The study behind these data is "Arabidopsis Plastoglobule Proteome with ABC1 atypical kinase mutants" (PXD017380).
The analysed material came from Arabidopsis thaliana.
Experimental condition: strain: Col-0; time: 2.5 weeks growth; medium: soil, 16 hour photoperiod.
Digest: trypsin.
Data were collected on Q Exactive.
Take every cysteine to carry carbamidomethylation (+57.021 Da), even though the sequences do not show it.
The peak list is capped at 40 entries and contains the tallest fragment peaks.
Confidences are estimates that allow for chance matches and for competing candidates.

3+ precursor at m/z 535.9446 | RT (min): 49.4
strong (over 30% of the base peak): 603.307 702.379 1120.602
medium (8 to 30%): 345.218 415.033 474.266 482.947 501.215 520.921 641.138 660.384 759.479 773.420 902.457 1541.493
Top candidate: SFLGAVEEAVEEIGR
Confidence: probable, 90%
Runners-up: none
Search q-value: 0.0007 | Precursor neutral mass: 1604.812 Da | Residues whose order the peaks leave open: S1-E7, E12-R15
Fragment ions: y4 = 474.266, y5 = 603.307, y6 = 702.379, y7 = 773.420, y8 = 902.457